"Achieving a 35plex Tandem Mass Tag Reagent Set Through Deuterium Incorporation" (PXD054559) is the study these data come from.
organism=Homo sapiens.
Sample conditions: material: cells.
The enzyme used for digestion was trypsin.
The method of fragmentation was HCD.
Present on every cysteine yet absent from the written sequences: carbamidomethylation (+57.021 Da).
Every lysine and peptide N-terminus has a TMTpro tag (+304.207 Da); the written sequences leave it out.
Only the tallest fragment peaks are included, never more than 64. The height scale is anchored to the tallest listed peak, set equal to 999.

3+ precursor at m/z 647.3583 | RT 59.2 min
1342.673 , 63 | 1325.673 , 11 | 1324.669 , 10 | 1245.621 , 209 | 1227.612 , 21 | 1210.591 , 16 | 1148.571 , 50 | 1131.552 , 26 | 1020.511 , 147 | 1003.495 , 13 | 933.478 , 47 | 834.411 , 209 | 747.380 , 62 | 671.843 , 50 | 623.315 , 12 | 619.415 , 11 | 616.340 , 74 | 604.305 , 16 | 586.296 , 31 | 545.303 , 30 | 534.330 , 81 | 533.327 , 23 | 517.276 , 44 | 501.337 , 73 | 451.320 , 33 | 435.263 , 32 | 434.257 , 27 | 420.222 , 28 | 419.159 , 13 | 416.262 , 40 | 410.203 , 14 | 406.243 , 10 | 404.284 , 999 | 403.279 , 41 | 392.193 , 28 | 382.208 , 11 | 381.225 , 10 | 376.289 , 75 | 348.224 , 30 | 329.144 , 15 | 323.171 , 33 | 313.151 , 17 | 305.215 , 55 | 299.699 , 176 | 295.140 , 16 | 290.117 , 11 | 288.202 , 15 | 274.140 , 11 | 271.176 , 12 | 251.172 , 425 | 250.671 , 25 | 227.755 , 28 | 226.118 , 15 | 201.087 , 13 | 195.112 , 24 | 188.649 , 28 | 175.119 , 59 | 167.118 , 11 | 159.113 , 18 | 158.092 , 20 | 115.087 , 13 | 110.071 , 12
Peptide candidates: {"VPPPPQSVSMAEQLR": 0.99}
Modifications: only the fixed ones
Molecular formula: C79[13C]7H143N21[15N]2O25S
Explained intensity: 71%
Cleavages seen: 14 of 14
From protein: SHC-transforming protein 1 (SHC1, P29353)
Ions assigned:
* 158.092 = y1-NH3
* 167.118 = internal PP-CO
* 175.119 = y1
* 195.112 = internal PP
* 201.087 = internal AE
* 226.118 = internal PQ
* 271.176 = y2-NH3
* 274.140 = internal SVS
* 288.202 = y2
* 290.117 = internal SMA
* 295.140 = internal PQS-H2O
* 305.215 = tag ion
* 313.151 = internal PQS
* 323.171 = internal PPQ
* 329.144 = internal AEQ
* 376.289 = a1
* 404.284 = b1
* 410.203 = internal PPQS
* 416.262 = y3
* 419.159 = internal SMAE
* 420.222 = internal PPPQ
* 501.337 = b2
* 517.276 = internal PPPPQ
* 545.303 = y4
* 604.305 = internal PPPPQS
* 616.340 = y5
* 623.315 = y11²⁺
* 671.843 = y12²⁺
* 747.380 = y6
* 834.411 = y7
* 933.478 = y8
* 1003.495 = y9-NH3
* 1020.511 = y9
* 1131.552 = y10-NH3
* 1148.571 = y10
* 1227.612 = y11-H2O
* 1245.621 = y11
* 1324.669 = y12-H2O
* 1325.673 = y12-H2O 13C
* 1342.673 = y12